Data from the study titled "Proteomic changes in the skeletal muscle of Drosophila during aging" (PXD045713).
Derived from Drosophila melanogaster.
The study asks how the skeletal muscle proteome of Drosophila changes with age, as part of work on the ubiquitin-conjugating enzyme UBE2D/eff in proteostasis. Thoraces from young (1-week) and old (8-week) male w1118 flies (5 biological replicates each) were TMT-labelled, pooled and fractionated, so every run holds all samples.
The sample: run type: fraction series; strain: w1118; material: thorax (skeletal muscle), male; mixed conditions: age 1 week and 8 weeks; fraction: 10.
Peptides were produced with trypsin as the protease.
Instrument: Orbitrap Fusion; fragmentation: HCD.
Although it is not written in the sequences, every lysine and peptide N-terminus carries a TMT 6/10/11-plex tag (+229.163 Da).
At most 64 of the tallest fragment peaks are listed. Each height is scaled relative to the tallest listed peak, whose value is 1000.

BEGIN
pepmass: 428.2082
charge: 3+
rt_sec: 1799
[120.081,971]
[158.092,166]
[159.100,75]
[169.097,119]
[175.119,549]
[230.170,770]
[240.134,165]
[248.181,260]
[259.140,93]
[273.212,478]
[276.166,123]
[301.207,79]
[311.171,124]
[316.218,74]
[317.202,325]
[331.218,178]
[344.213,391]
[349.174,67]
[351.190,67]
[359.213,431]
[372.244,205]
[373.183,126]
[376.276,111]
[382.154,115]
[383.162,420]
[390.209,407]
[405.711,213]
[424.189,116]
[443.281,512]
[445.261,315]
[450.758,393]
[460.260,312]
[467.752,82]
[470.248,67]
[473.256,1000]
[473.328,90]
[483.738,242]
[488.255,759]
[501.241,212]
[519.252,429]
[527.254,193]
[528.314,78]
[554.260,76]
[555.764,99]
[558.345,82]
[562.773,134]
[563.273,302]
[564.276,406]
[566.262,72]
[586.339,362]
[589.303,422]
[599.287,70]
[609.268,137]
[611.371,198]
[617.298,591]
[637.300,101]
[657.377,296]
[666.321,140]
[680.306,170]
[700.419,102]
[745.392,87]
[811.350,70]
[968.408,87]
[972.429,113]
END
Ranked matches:
1. EEEFENTR, 99%
PTMs: only the fixed ones | Elemental formula: C51[13C]4H84N13[15N]O21 | Calculated monoisotopic mass: 1281.6040 Da | Cleavages seen: 7 of 7 | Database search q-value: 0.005 | Measured neutral mass: 1281.603 Da
Fragment annotation:
120.08  immonium F
158.09  y1-17
175.12  y1
230.17  cleaved tag
259.14  y2-17
276.17  y2
331.22  a1
359.21  b1
373.18  y3-17
390.21  y3
460.26  a2
470.25  b2-18
488.26  b2
501.24  y4-18
519.25  y4
589.30  a3
599.29  b3-18
617.30  b3
666.32  y5